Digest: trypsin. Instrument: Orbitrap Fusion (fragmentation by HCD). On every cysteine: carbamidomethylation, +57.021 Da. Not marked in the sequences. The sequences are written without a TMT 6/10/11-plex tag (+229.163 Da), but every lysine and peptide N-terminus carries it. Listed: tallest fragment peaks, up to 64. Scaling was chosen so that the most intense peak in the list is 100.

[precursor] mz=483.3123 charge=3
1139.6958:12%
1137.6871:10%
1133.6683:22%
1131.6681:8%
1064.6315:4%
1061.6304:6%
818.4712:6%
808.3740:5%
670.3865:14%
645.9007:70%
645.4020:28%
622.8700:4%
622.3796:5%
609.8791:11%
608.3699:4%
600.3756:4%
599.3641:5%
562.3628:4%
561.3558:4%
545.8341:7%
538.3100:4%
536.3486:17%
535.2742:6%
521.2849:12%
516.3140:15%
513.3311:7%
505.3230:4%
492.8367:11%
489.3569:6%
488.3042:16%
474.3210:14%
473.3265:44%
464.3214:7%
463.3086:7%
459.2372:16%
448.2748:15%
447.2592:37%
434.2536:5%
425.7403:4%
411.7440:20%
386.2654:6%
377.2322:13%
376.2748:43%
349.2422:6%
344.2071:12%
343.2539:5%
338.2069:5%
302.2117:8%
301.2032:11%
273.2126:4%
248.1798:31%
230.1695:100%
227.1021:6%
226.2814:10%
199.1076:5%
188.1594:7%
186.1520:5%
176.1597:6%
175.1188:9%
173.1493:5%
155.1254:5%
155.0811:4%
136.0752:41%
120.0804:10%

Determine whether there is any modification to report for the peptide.
No.

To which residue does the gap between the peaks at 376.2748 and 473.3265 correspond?
The distance between the peaks is 97.0517, which fits the residue mass of proline (P), 97.0528.

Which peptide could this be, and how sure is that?
* FSGPKPK: 0.95

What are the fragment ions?
m/z 120.0804: F immonium
m/z 230.1695: whole tag
m/z 349.2422: a1
m/z 376.2748: y1
m/z 464.3214: y4++
m/z 473.3265: y2
m/z 488.3042: b5++
m/z 492.8367: y5++
m/z 521.2849: b3
m/z 536.3486: y6++

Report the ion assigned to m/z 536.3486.
m/z 536.3486 is assigned as y6++, that is, the last 6 residues (SGPKPK), charge 2+.

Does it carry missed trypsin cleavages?
No site was missed.

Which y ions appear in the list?
y1, y2, y4, y5 and y6.